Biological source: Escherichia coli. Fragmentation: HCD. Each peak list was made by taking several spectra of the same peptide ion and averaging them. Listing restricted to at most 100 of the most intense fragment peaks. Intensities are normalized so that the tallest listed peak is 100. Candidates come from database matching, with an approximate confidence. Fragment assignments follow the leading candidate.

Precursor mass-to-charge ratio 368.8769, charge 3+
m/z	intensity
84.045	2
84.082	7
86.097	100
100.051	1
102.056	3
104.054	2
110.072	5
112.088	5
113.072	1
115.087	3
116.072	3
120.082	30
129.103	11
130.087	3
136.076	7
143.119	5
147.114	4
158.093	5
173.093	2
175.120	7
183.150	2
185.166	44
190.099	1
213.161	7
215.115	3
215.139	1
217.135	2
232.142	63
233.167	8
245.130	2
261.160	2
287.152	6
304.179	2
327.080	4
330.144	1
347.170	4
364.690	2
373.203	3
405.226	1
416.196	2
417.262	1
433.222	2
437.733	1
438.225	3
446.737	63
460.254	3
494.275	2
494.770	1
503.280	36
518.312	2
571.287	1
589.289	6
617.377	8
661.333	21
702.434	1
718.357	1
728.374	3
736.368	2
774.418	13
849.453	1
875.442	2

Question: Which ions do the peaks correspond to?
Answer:
* 175.120 = y(1) +R
* 232.142 = y(2) +G
* 347.170 = y(3) +D
* 460.254 = y(4) +I
* 373.203 = y(6)^2+ +RE
* 446.737 = y(7)^2+ +F
* 503.280 = y(8)^2+ +I
* 213.161 = b(2) +VI
* 158.093 = y(1)-17
* 215.115 = y(2)-17
* 330.144 = y(3)-17
* 571.287 = y(5)-18
* 728.374 = y(6)-17
* 364.690 = y(6)-17^2+
* 875.442 = y(7)-17
* 437.733 = y(7)-18^2+
* 438.225 = y(7)-17^2+
* 494.275 = y(8)-18^2+
* 494.770 = y(8)-17^2+
* 185.166 = a(2)
* 233.167 = internal-IF-28
* 261.160 = internal-IF
* 304.179 = internal-FR
* 417.262 = internal-IFR
* 433.222 = internal-FRE
* 84.045 = E-18 immonium
* 86.097 = L/I immonium
* 102.056 = E immonium
* 112.088 = R-17 immonium
* 120.082 = F immonium

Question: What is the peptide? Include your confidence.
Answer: VIFREIDGR, probability 99%

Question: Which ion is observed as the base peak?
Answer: What appears at m/z 86.097 is L/I immonium, namely the immonium ion of leucine or isoleucine.